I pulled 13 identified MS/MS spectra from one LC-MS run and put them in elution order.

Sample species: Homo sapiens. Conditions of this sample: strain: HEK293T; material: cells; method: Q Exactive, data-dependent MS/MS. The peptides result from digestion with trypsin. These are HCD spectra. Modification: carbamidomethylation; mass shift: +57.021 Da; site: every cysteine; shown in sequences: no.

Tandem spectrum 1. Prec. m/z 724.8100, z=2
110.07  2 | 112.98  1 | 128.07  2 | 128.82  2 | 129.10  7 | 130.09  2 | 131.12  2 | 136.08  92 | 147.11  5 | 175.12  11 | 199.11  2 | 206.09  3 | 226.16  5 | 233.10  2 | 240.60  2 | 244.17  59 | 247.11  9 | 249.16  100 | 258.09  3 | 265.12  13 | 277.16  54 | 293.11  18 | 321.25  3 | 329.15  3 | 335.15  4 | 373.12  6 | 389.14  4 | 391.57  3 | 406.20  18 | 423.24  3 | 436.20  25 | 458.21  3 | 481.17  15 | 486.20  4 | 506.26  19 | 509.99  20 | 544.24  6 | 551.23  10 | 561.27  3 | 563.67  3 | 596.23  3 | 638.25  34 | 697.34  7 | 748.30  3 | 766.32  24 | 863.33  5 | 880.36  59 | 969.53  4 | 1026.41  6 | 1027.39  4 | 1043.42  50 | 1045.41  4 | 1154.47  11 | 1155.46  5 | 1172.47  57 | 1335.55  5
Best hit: LYEYNQSDTCR
ID confidence: 99%
Precursor error: +1.1 ppm
Protein match: Centrosomal protein kizuna (KIZ, Q2M2Z5)
Observed mass: 1447.605 Da
Labelled peaks:
immonium Y: 136.08
y1+: 175.12
a2+: 249.16
internal YE-CO: 265.12
b2+: 277.16
internal YE: 293.11
y2+: 335.15
b3+: 406.20
y3+: 436.20
y4+: 551.23
y5+: 638.25
y6-H2O+: 748.30
y6+: 766.32
y7-NH3+: 863.33
y7+: 880.36
y8-NH3+: 1026.41
y8+: 1043.42
y9-H2O+: 1154.47
y9-NH3+: 1155.46
y9+: 1172.47
y10+: 1335.55

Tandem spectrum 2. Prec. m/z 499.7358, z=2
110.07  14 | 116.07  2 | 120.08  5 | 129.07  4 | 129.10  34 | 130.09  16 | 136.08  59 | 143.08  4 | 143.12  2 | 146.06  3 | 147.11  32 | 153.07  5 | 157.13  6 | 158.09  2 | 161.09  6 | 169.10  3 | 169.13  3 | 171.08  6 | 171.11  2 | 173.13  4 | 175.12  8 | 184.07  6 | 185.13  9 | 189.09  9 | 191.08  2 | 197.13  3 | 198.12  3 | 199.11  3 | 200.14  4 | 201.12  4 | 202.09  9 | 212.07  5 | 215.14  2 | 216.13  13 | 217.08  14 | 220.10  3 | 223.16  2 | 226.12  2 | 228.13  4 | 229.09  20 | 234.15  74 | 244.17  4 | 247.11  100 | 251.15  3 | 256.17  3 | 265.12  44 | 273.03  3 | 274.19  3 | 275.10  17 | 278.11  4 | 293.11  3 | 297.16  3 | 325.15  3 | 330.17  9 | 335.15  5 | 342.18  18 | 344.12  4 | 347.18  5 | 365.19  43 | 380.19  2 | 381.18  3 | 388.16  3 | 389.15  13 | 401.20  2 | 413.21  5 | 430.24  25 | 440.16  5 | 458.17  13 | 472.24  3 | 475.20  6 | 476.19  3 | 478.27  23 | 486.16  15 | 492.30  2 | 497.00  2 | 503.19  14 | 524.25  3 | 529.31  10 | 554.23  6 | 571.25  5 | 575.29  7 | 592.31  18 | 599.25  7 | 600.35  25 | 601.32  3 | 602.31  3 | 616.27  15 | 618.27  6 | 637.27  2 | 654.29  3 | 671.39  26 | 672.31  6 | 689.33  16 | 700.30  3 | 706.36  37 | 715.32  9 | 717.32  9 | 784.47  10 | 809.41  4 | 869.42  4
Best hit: EYNNLMSK
ID confidence: 99%
Precursor error: +3.2 ppm
Protein match: Rho GTPase-activating protein 21 (ARHGAP21, Q5T5U3)
Observed mass: 997.457 Da
Labelled peaks:
y1-H2O+: 129.10
y1-NH3+: 130.09
immonium Y: 136.08
y1+: 147.11
internal NL-CO: 200.14
y2-H2O+: 216.13
internal NL: 228.13
internal NN: 229.09
y2+: 234.15
a2+: 265.12
b2-H2O+: 275.10
internal YN: 278.11
b2+: 293.11
internal NNL: 342.18
y3-H2O+: 347.18
y3+: 365.19
b3-H2O+: 389.15
y4+: 478.27
b4-H2O+: 503.19
y5-NH3+: 575.29
y5+: 592.31
b5-H2O+: 616.27
y6-NH3+: 689.33
y6+: 706.36
y7+: 869.42

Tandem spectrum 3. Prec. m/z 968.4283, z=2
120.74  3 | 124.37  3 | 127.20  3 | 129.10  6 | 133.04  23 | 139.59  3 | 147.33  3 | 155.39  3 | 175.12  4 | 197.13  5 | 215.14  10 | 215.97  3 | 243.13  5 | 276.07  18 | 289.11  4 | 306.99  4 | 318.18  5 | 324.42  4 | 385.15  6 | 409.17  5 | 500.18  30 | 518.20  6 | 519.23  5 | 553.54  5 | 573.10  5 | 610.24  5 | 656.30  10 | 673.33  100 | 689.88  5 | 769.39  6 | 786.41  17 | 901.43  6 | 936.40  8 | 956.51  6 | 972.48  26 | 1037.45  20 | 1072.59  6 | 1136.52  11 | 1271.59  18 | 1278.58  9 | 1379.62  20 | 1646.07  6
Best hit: EICDFGNQADLPSGNGNK
ID confidence: 90%
Precursor error: -0.4 ppm
Protein match: Granule associated Rac and RHOG effector protein 1 (GARRE1, O15063)
Observed mass: 1934.842 Da
Labelled peaks:
y1-H2O+: 129.10
immonium C(cam): 133.04
a2+: 215.14
b2+: 243.13
internal CD: 276.07
y3+: 318.18
b3-H2O+: 385.15
b4-H2O+: 500.18
b4+: 518.20
y7-NH3+: 656.30
y7+: 673.33
y8-NH3+: 769.39
y8+: 786.41
y9+: 901.43
y10+: 972.48
y13+: 1271.59

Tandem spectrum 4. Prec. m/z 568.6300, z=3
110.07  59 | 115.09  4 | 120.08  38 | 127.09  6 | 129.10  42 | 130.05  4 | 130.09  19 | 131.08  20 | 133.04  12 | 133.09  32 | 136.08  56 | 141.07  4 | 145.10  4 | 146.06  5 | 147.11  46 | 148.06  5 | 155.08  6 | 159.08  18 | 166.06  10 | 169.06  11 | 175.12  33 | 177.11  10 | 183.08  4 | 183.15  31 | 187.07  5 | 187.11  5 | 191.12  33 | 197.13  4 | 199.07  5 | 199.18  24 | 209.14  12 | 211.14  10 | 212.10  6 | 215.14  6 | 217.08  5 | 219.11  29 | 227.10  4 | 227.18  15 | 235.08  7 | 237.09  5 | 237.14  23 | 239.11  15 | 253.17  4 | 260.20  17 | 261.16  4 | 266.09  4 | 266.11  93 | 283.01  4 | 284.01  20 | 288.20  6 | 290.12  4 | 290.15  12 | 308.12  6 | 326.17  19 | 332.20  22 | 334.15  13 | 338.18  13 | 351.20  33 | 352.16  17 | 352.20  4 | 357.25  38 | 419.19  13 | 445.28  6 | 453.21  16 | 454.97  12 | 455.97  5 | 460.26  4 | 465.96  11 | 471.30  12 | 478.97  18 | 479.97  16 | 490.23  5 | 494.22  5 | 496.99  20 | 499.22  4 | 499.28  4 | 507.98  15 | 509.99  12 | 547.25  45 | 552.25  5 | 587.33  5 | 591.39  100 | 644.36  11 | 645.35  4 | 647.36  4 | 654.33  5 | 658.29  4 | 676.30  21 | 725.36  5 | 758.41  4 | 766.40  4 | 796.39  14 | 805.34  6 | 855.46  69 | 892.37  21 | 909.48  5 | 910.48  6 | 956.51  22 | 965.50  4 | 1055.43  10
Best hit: EGPLDVHTPNGTEPLK
ID confidence: 90%
Precursor error: +9.1 ppm
Protein match: Teashirt homolog 1 (TSHZ1, Q6ZSZ6)
Observed mass: 1702.868 Da
Labelled peaks:
immonium H: 110.07
y1-H2O+: 129.10
y1-NH3+: 130.09
y1+: 147.11
a2+: 159.08
b2-H2O+: 169.06
b2+: 187.07
y2+: 260.20
b3-H2O+: 266.11
internal PLD: 326.17
internal VHT: 338.18
internal DVH: 352.16
y3+: 357.25
internal DVHT: 453.21
b5-H2O+: 494.22
internal PNGTE: 499.22
y6+: 644.36
y12++: 654.33
y7+: 758.41
y8+: 855.46
y9+: 956.51

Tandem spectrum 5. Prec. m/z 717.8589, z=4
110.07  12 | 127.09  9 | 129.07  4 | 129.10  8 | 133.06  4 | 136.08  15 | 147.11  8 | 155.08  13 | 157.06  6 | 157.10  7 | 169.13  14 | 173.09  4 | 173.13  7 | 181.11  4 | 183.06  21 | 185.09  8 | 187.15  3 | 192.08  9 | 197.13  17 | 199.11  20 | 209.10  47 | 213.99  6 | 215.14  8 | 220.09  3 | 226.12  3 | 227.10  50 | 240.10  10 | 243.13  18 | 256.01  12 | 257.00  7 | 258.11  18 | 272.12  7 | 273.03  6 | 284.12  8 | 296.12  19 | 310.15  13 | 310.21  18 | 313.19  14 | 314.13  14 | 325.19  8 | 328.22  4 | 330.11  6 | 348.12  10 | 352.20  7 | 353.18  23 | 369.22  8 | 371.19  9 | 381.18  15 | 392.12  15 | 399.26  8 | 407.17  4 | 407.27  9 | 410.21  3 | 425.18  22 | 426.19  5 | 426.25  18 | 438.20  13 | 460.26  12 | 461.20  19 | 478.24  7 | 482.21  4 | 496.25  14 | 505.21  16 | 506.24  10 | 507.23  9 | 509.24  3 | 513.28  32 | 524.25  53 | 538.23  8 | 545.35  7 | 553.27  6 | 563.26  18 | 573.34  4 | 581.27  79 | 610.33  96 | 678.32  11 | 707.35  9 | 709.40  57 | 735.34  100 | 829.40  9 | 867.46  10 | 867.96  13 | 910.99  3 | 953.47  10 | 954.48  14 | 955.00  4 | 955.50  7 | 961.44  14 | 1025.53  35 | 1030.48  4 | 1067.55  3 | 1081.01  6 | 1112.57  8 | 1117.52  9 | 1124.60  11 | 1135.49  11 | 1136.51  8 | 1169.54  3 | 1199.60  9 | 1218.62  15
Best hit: AHTDVGPGPESSPVLVRTDEDVPSGPPR
ID confidence: 99%
Precursor error: +0.5 ppm
Protein match: Receptor-type tyrosine-protein phosphatase F (PTPRF, P10586)
Observed mass: 2867.406 Da
Labelled peaks:
immonium H: 110.07
internal GP-CO: 127.09
internal VG-CO: 129.10
internal GP: 155.08
internal VG: 157.10
internal PV-CO: 169.13
a2+: 181.11
internal SP: 185.09
internal PV: 197.13
internal PE-CO: 199.11
b2+: 209.10
internal PE: 227.10
internal DVG: 272.12
internal GPE: 284.12
internal PES-H2O: 296.12
b3+: 310.15
internal PVL: 310.21
internal PES: 314.13
y3-NH3+: 352.20
y3+: 369.22
internal SSPV: 371.19
internal PGPE: 381.18
b4-H2O+: 407.17
b4+: 425.18
y4+: 426.25
y5-NH3+: 496.25
b5-H2O+: 506.24
y5+: 513.28
b5+: 524.25
b6-H2O+: 563.26
b6+: 581.27
y6+: 610.33
b7+: 678.32
a8+: 707.35
y7+: 709.40
b8+: 735.34
y16++: 867.46
y16++ 13C: 867.96
y17++: 910.99
y9+: 953.47
b10+: 961.44
y20++: 1067.55
y11+: 1169.54

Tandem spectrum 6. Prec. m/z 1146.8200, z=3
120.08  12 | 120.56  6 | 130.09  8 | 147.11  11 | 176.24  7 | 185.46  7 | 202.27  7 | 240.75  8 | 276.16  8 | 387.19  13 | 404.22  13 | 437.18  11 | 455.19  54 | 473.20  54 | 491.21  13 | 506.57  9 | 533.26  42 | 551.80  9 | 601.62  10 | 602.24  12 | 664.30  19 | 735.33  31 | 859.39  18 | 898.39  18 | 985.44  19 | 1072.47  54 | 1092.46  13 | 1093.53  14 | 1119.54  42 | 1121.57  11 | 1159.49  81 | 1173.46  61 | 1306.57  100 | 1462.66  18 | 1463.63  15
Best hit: TSGSGTPSGSSADSSTSSSSSSSGVFSSSYAMEQEK
ID confidence: 90%
Precursor error: +6.1 ppm
Protein match: Ubiquitin carboxyl-terminal hydrolase 24 (USP24, Q9UPU5)
Observed mass: 3437.438 Da
Labelled peaks:
immonium F: 120.08
y1-NH3+: 130.09
y1+: 147.11
y2+: 276.16
y3-NH3+: 387.19
y3+: 404.22
b6-H2O+: 473.20
b6+: 491.21
y4+: 533.26
y5+: 664.30
y6+: 735.33
y7+: 898.39
y8+: 985.44
y9+: 1072.47
b13+: 1092.46
y10+: 1159.49
y11+: 1306.57
y13+: 1462.66

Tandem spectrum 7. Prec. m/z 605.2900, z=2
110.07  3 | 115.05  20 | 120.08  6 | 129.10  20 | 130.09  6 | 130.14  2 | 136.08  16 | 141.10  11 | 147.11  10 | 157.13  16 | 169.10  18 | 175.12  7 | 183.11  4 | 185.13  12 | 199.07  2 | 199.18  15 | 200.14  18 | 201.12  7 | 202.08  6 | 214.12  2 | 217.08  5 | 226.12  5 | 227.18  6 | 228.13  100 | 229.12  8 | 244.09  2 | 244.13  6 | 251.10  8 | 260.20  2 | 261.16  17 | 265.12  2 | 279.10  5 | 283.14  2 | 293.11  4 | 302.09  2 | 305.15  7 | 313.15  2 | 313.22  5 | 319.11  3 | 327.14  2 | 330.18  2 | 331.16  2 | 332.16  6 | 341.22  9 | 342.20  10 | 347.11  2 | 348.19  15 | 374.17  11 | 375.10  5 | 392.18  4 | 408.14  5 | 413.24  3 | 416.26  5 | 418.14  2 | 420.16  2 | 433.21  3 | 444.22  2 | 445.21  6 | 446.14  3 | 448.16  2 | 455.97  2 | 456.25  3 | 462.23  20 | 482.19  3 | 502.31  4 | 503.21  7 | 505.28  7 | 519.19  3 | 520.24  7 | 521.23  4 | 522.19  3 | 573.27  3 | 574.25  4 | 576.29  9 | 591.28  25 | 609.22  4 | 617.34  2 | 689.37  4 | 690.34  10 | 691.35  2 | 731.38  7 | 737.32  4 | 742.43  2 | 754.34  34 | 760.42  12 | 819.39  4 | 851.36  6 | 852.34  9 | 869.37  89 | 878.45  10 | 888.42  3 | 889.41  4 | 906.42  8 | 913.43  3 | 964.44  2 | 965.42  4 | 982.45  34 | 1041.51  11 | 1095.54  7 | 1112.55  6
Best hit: [Carbamyl]-ALIDYENSNK
ID confidence: 99%
Precursor error: -1.6 ppm
Protein match: Sorting nexin-5 (SNX5, Q9Y5X3)
Observed mass: 1208.565 Da
Labelled peaks:
b1+: 115.05
y1-H2O+: 129.10
y1-NH3+: 130.09
immonium Y: 136.08
y1+: 147.11
internal LI-CO: 199.18
a2+: 200.14
internal ID-CO: 201.12
internal NS: 202.08
internal LI: 227.18
b2+: 228.13
internal ID: 229.12
internal EN: 244.09
y2-NH3+: 244.13
internal DY-CO: 251.10
y2+: 261.16
internal YE-CO: 265.12
internal DY: 279.10
internal YE: 293.11
a3+: 313.22
y3-H2O+: 330.18
y3-NH3+: 331.16
b3+: 341.22
internal LID: 342.20
y3+: 348.19
internal IDY: 392.18
internal DYE: 408.14
y4-H2O+: 444.22
y4-NH3+: 445.21
b4+: 456.25
y4+: 462.23
internal IDYE: 521.23
internal DYEN: 522.19
y5-H2O+: 573.27
y5+: 591.28
y6-NH3+: 737.32
y6+: 754.34
y7-H2O+: 851.36
y7-NH3+: 852.34
y7+: 869.37
y8-H2O+: 964.44
y8-NH3+: 965.42
y8+: 982.45
y9+: 1095.54

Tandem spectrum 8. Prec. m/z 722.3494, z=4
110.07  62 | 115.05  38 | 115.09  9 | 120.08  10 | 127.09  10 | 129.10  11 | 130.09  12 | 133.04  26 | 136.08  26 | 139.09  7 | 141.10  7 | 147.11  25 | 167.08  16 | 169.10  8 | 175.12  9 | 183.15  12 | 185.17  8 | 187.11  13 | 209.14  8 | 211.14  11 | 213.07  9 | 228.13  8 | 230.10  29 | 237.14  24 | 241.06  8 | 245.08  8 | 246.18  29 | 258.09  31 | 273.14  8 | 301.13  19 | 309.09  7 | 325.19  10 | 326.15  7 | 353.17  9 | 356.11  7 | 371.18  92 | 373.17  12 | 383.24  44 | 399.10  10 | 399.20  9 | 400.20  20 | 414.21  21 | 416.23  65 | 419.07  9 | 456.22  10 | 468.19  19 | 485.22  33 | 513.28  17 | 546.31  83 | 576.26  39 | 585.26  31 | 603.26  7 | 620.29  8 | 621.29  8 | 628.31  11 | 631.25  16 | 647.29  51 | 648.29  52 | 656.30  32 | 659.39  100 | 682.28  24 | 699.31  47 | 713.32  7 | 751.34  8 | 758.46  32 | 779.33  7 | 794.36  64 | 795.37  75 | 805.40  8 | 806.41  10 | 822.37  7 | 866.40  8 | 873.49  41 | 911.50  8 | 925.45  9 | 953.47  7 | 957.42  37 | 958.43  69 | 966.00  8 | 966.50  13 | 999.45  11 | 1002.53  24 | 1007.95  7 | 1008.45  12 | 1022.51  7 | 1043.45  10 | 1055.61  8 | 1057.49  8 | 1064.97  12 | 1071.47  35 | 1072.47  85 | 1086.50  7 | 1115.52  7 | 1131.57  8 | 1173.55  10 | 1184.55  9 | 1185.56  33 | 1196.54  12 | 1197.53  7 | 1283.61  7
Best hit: [Carbamyl]-APSRDEPCSSTSRPALEEDVIYHVK
ID confidence: 99%
Precursor error: +2.5 ppm
Protein match: E3 ubiquitin-protein ligase UHRF1 (UHRF1, Q96T88)
Observed mass: 2885.368 Da
Labelled peaks:
immonium H: 110.07
b1+: 115.05
y1-H2O+: 129.10
y1-NH3+: 130.09
immonium C(cam): 133.04
immonium Y: 136.08
y1+: 147.11
y2+: 246.18
y3+: 383.24
internal YHV: 400.20
internal IYH: 414.21
internal PSRD: 456.22
internal VIYH: 513.28
y4+: 546.31
internal PSRDE: 585.26
y5+: 659.39
b6-NH3+: 682.28
b6+: 699.31
y6+: 758.46
b7-NH3+: 779.33
y7+: 873.49
y17++: 966.00
y17++ 13C: 966.50
y8+: 1002.53
b19++: 1064.97
y9+: 1131.57

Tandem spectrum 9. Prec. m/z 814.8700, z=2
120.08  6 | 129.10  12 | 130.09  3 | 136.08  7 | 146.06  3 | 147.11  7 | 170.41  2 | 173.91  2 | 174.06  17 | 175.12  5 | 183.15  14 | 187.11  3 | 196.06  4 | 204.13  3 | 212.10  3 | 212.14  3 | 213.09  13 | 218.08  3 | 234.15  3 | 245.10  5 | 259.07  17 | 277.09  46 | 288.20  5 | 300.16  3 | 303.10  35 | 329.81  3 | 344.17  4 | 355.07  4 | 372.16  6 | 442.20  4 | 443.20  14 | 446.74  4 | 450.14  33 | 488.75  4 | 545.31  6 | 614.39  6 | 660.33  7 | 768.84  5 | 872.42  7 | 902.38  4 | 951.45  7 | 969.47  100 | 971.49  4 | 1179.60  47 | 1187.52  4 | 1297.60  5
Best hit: [Acetyl]-MEM[Oxidation]PLPPDDQELR
ID confidence: 99%
Precursor error: +2.0 ppm
Protein match: Calcium homeostasis endoplasmic reticulum protein (CHERP, Q8IWX8)
Observed mass: 1627.725 Da
Labelled peaks:
a1+: 146.06
b1+: 174.06
y1+: 175.12
internal PD: 213.09
internal M[Oxidation]P: 245.10
internal EM[Oxidation]-H2O: 259.07
internal EM[Oxidation]: 277.09
y2+: 288.20
b2+: 303.10
b3+: 450.14
y4+: 545.31
y5+: 660.33
y7+: 872.42
y8-H2O+: 951.45
y8+: 969.47
y10+: 1179.60

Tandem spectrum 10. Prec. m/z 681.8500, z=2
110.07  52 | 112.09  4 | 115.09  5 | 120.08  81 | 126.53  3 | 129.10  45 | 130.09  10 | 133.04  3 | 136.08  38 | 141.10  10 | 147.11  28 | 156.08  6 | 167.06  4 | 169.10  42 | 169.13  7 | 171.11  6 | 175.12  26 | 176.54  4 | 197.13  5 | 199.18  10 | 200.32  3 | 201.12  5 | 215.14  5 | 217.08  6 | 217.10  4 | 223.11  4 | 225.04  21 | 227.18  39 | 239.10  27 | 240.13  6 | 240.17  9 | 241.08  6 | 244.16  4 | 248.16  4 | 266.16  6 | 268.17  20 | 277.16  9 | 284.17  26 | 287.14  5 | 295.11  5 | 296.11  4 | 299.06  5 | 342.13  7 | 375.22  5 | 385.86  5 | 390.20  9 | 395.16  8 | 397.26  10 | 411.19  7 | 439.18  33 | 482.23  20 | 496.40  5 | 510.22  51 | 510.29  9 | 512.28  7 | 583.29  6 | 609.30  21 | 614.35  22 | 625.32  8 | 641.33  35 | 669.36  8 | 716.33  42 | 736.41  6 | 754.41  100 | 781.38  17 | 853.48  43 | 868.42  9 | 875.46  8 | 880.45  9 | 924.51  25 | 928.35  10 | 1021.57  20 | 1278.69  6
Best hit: [Gln->pyro-Glu]-QETPAVLEDLHK
ID confidence: 99%
Precursor error: +2.0 ppm
Protein match: Polyamine-transporting ATPase 13A3 (ATP13A3, Q9H7F0)
Observed mass: 1361.685 Da
Labelled peaks:
immonium H: 110.07
y1-H2O+: 129.10
y1-NH3+: 130.09
internal PA-CO: 141.10
y1+: 147.11
internal PA: 169.10
internal AV: 171.11
b2+: 241.08
y2-H2O+: 266.16
internal PAV: 268.17
y2+: 284.17
b3+: 342.13
y3+: 397.26
a4+: 411.19
b4+: 439.18
a5+: 482.23
b5+: 510.22
internal PAVLE: 510.29
y4+: 512.28
b6+: 609.30
internal PAVLED: 625.32
y5+: 641.33
y6-H2O+: 736.41
y6+: 754.41
y7+: 853.48
y8+: 924.51
y9+: 1021.57

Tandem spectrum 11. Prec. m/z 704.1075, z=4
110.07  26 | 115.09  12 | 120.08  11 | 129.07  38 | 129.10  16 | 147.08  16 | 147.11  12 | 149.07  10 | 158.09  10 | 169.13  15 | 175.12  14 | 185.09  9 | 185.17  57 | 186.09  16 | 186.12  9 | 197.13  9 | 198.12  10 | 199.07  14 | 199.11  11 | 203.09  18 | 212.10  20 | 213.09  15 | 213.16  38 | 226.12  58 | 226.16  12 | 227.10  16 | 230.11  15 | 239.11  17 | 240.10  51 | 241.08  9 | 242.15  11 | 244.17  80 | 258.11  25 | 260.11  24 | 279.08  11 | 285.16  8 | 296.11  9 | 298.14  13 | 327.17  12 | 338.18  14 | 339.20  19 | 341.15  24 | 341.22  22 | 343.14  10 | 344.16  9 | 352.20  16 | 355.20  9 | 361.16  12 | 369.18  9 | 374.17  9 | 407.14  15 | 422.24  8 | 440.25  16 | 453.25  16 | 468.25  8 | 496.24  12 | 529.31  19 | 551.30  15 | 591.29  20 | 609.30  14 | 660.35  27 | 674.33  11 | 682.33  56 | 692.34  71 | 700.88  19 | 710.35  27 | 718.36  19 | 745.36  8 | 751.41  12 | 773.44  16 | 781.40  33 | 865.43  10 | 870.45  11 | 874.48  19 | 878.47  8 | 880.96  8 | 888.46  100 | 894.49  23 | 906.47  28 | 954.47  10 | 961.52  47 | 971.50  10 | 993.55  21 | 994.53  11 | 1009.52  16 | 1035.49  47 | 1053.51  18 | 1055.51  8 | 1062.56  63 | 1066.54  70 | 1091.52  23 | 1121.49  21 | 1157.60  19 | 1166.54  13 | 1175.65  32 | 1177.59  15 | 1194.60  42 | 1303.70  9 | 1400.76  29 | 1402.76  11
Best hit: EQTLHTPVM[Oxidation]MQTPQLTSTIMREPK
ID confidence: 98%
Precursor error: +3.1 ppm
Protein match: Cohesin subunit SA-2 (STAG2, Q8N3U4)
Observed mass: 2812.401 Da
Labelled peaks:
immonium H: 110.07
y1-H2O+: 129.10
y1+: 147.11
internal PV-CO: 169.13
internal PV: 197.13
internal PQ-CO: 198.12
internal TP: 199.11
internal PQ: 226.12
y2-H2O+: 226.16
internal EP: 227.10
a2+: 230.11
internal HT: 239.11
b2-H2O+: 240.10
b2-NH3+: 241.08
internal QL: 242.15
y2+: 244.17
b2+: 258.11
internal MQ: 260.11
internal M[Oxidation]M: 279.08
internal QTP: 327.17
internal PQL: 339.20
b3-H2O+: 341.15
internal MQT-H2O: 343.14
internal PVM[Oxidation]: 344.16
internal TLH: 352.20
y3-H2O+: 355.20
internal MQT: 361.16
internal M[Oxidation]MQ: 407.14
internal TPQL: 440.25
internal TLHT: 453.25
y4+: 529.31
b5-H2O+: 591.29
b5+: 609.30
y5+: 660.35
b6-H2O+: 692.34
y12++: 700.88
b6+: 710.35
y13++: 751.41
y6+: 773.44
y20+++: 781.40
y7+: 874.48
y15++: 880.96
b8-H2O+: 888.46
b8+: 906.47
y16++: 954.47
y8+: 961.52
b9-H2O+: 1035.49
b9+: 1053.51
y9+: 1062.56
b10-H2O+: 1166.54
y10+: 1175.65
y11+: 1303.70
y12+: 1400.76

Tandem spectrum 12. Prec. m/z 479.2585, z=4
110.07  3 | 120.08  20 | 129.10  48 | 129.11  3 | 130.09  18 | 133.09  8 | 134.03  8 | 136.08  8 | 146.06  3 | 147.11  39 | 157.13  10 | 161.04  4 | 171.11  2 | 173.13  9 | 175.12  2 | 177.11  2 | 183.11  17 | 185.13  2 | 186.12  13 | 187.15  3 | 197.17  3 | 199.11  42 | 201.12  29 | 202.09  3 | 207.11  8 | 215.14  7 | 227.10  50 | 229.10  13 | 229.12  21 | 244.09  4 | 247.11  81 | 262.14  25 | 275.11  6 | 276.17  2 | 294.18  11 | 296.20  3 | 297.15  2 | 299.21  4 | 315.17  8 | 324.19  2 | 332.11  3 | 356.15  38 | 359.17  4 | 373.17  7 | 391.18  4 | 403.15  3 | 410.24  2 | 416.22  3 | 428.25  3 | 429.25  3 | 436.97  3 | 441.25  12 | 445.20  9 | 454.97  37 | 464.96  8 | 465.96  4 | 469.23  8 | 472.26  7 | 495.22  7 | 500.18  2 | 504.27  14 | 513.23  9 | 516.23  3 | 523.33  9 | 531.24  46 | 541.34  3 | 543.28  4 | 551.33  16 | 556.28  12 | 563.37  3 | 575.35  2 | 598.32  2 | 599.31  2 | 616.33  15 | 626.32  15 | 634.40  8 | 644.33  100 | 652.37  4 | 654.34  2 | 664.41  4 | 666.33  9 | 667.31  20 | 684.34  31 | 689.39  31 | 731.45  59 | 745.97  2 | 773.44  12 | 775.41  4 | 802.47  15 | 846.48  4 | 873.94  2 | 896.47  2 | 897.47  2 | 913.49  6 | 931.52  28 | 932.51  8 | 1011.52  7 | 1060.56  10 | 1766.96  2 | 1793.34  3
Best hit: KADTDLLPEEIGKLEDK
ID confidence: 99%
Precursor error: +2.9 ppm
Protein match: Sorting nexin-7 (SNX7, Q9UNH6)
Observed mass: 1913.005 Da
Labelled peaks:
y1-H2O+: 129.10
y1-NH3+: 130.09
y1+: 147.11
b2-NH3+: 183.11
y2+: 262.14
b3-H2O+: 297.15
internal IGK: 299.21
b3+: 315.17
internal DTD: 332.11
internal PEE: 356.15
y3-H2O+: 373.17
y3+: 391.18
internal ADTD: 403.15
b4+: 416.22
internal EIGK: 428.25
internal DTDL: 445.20
internal LPEE: 469.23
y4+: 504.27
b5-H2O+: 513.23
b5+: 531.24
a6+: 616.33
b6-H2O+: 626.32
b6+: 644.33
y6+: 689.39
y7+: 802.47
y8-H2O+: 913.49
y8+: 931.52
y9+: 1060.56

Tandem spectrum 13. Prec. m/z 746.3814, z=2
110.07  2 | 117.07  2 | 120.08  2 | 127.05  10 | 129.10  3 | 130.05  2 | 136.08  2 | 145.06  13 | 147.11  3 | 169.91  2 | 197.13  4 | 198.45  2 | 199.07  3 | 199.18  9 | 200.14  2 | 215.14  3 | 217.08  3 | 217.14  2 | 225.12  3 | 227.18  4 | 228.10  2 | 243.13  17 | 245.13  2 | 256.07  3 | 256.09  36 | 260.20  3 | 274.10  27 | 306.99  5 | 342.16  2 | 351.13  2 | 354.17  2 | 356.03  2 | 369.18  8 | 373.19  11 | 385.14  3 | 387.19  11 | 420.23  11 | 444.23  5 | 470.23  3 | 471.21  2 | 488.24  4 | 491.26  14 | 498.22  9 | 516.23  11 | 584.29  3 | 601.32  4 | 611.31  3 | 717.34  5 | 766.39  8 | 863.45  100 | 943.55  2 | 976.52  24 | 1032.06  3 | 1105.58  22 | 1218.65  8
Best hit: GSELQ[Deamidated]LPFQACLK
ID confidence: 99%
Precursor error: +2.9 ppm
Protein match: Pre-mRNA-processing-splicing factor 8 (PRPF8, Q6P2Q9)
Observed mass: 1490.748 Da
Labelled peaks:
a2+: 117.07
immonium F: 120.08
b2-H2O+: 127.05
y1-H2O+: 129.10
b2+: 145.06
y1+: 147.11
internal SE-H2O: 199.07
internal EL-CO: 215.14
internal SE: 217.08
internal PF-CO: 217.14
internal EL-H2O: 225.12
internal EL: 243.13
internal PF: 245.13
b3-H2O+: 256.09
y2+: 260.20
b3+: 274.10
b4-H2O+: 369.18
internal PFQ: 373.19
b4+: 387.19
y3+: 420.23
internal PFQA: 444.23
y4+: 491.26
b5-H2O+: 498.22
b5+: 516.23
y10-NH3++: 601.32
b6-H2O+: 611.31
internal PFQACL: 717.34
y6+: 766.39
y7+: 863.45
y8+: 976.52
y9+: 1105.58
y10+: 1218.65